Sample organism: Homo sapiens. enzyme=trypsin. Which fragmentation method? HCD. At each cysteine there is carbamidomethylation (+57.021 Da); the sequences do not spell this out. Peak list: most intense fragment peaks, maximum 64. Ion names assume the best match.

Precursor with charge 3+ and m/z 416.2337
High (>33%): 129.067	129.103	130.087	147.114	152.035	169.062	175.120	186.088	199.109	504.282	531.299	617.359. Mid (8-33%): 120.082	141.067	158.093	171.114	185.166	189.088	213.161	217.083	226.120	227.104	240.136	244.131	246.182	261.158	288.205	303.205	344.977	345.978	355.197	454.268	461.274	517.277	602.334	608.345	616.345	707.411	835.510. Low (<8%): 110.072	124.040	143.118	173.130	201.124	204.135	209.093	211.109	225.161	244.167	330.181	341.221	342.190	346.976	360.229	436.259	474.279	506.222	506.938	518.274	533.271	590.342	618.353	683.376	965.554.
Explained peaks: y1 147.11, y2 261.16, y3 360.23, y4 461.27, y5 608.35, y6 707.41, y7 835.51, b2 186.09, y1-H2O 129.10, y1-NH3 130.09, y2-NH3 244.13, b2-NH3 169.06, a2 158.09, internal PEK 355.20, internal PEKV 454.27, internal EKVF 504.28, imm(F) 120.08
Likeliest peptide: GQPEKVFTVNK 0.99
PTMs: none
Molecular formula: C56H91N15O17
Error: +6.0 ppm
Matched intensity: 43%
Cleavages seen: 8 of 10
Observed mass: 1245.679 Da
Order not shown by the fragments: G1-Q2, P3-E4